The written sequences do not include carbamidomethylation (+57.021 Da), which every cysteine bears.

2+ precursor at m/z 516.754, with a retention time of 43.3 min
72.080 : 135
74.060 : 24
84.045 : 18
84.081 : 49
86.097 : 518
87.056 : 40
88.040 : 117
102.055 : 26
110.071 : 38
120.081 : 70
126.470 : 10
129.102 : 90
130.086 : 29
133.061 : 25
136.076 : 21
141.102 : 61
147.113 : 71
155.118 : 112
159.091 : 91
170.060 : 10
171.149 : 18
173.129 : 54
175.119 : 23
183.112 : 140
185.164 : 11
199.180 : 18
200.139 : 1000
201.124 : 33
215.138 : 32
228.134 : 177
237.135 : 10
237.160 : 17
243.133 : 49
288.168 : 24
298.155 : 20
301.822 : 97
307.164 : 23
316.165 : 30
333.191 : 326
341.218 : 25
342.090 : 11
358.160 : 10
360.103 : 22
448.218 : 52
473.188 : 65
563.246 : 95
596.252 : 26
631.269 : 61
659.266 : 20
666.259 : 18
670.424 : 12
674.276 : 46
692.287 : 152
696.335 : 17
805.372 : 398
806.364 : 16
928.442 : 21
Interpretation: NILEDDWK
Conf.: confident, 99%
Share of listed intensity explained: 75% | Cleavages seen: 6 of 7 | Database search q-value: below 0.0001 | Protein: ubiquitinyl hydrolase 1 (SMACR_08750, A0A8S9A009) | Residues: 213-220 | Species: Sordaria macrospora | Stretches of unproven order: N1-I2
Annotation:
* 200.139 = a2
* 86.097 = immonium L/I
* 805.372 = y6
* 333.191 = y2
* 228.134 = b2
* 692.287 = y5
* 88.040 = immonium D
* 563.246 = y4
* 159.091 = immonium W
* 129.102 = y1-H2O
* 147.113 = y1
* 473.188 = internal-LEDD
* 448.218 = y3
* 243.133 = internal-LE
* 84.081 = immonium K-NH3
* 674.276 = y5-H2O
* 87.056 = a1
* 215.138 = internal-LE-CO
* 316.165 = y2-NH3
* 130.086 = y1-NH3
* 102.055 = immonium E
* 341.218 = b3
* 360.103 = internal-EDD
* 84.045 = immonium E-H2O
* 342.090 = internal-EDD-H2O
* 358.160 = internal-LED

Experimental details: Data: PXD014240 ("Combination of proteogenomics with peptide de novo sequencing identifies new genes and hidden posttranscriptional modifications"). Organism(s): Sordaria macrospora. Experimental condition: strain: R19027 (wild type); genotype: wild type; genome: PRJNA391581; material: mycelium; time: 7 days; medium: BMM liquid medium; method: trypsin digestion, pH 8. The peptides result from digestion with trypsin.